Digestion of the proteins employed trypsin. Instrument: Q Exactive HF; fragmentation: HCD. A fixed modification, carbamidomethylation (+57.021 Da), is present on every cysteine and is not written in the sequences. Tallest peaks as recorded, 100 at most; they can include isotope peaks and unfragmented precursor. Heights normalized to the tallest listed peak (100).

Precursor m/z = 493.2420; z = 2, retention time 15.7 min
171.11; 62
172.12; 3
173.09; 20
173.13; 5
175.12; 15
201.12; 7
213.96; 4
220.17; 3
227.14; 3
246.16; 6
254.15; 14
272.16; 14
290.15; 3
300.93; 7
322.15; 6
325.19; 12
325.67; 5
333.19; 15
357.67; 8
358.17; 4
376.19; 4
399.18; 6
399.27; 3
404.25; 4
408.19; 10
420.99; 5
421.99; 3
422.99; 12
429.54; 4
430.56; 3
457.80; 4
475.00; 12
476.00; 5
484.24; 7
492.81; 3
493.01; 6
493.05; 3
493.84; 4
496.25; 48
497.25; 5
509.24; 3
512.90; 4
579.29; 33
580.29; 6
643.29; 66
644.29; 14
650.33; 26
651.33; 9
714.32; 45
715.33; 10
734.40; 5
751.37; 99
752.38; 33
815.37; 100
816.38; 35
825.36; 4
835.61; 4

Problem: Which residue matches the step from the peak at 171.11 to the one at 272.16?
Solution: The gap amounts to 101.05; the matching residue is threonine (T) at residue mass 101.05.

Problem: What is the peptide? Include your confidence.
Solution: AVTAM[Oxidation]YSAR
Confidence in the match: 0.99
Not ruled out: -

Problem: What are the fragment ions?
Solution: 175.12 (y1); 246.16 (y2); 333.19 (y3); 496.25 (y4); 643.29 (y5); 322.15 (y5 2+); 714.32 (y6); 357.67 (y6 2+); 815.37 (y7); 408.19 (y7 2+); 171.11 (b2); 272.16 (b3); 579.29 (y5-CH4SO); 290.15 (y5-CH4SO 2+); 650.33 (y6-CH4SO); 325.67 (y6-CH4SO 2+); 751.37 (y7-CH4SO); 376.19 (y7-CH4SO 2+); 399.18 (y7-H2O 2+); 254.15 (b3-H2O); 325.19 (b4-H2O); 484.24 (parent-H2O 2+); 173.09 (internal TA); 173.13 (internal VT-CO); 201.12 (internal VT); 172.12 (b2 M+1); 358.17 (y6 2+ M+1); 497.25 (y4 M+1); 580.29 (y5-CH4SO M+1); 644.29 (y5 M+1); 651.33 (y6-CH4SO M+1); 715.33 (y6 M+1); 752.38 (y7-CH4SO M+1); 816.38 (y7 M+1)